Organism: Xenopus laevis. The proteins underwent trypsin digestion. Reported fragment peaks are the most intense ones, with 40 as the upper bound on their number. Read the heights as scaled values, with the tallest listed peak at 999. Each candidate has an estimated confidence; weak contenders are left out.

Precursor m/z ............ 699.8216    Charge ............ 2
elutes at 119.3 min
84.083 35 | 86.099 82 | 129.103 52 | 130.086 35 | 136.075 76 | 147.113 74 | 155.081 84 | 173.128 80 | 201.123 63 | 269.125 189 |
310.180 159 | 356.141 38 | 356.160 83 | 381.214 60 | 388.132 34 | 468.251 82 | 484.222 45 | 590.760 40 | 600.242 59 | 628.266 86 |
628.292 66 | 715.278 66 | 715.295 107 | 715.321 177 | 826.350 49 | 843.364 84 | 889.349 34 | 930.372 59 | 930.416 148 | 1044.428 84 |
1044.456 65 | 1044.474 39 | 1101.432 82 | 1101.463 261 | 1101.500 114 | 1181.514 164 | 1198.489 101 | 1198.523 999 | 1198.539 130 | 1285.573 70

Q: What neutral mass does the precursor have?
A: 1397.629 Da, where the mass equals 2 times (m/z − 1.00728).

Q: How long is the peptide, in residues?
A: 13 amino acid residues.

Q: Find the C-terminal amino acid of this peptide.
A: K = lysine.

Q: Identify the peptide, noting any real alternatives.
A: ISPGNSQSC(cam)SAYK - 99%

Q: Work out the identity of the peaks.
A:
m/z 84.083: K-NH3 immonium
m/z 86.099: L/I immonium
m/z 129.103: y1-H2O
m/z 130.086: y1-NH3
m/z 136.075: Y immonium
m/z 147.113: y1
m/z 155.081: int PG
m/z 173.128: a2
m/z 201.123: b2
m/z 269.125: int PGN
m/z 310.180: y2
m/z 356.160: int SPGN
m/z 381.214: y3
m/z 468.251: y4
m/z 484.222: int PGNSQ
m/z 590.760: y11-H2O²⁺
m/z 628.266: y5
m/z 715.321: y6
m/z 826.350: y7-NH3
m/z 843.364: y7
m/z 930.416: y8
m/z 1044.428: y9
m/z 1101.463: y10
m/z 1181.514: y11-NH3
m/z 1198.523: y11
m/z 1285.573: y12

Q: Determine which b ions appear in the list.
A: b2.

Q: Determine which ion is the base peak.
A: The ion y11 accounts for m/z 1198.523: the last 11 residues (PGNSQSCSAYK), charge 1+.